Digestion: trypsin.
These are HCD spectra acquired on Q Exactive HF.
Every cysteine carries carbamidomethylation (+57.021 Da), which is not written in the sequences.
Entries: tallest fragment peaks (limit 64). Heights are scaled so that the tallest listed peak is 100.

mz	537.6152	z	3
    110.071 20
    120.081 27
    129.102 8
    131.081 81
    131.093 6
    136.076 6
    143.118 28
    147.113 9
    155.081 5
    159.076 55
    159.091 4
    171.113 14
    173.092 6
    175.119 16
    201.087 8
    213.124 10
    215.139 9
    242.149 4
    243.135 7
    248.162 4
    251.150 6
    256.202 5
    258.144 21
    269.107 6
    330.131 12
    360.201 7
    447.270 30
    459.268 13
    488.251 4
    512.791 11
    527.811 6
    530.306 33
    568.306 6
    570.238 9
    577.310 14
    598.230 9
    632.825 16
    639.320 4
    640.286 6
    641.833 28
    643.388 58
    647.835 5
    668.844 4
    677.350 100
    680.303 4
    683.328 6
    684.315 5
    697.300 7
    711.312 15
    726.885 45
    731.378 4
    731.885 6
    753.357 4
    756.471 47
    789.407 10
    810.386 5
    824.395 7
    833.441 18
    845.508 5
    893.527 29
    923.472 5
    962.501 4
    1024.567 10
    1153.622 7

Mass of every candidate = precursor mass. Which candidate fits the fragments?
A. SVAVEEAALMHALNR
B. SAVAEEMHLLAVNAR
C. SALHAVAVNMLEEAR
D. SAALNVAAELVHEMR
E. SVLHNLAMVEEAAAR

B = SAVAEEMHLLAVNAR.

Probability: 99%
Annotated peaks: 110.07: imm. H; 131.08: a2; 143.12: internal AV-28; 159.08: b2; 171.11: internal AV; 173.09: internal AE-28; 175.12: y1; 201.09: internal AE; 242.15: internal AVA; 251.15: internal HL; 258.14: b3; 269.11: internal MH; 330.13: internal AEE; 360.20: y3; 447.27: y8^2; 459.27: y4; 512.79: y9^2; 530.31: y5; 568.31: y10-18^2; 577.31: y10^2; 632.83: y11-18^2; 641.83: y11^2; 643.39: y6; 668.84: y12-17^2; 677.35: y12^2; 726.89: y13^2; 756.47: y7; 893.53: y8; 1024.57: y9; 1153.62: y10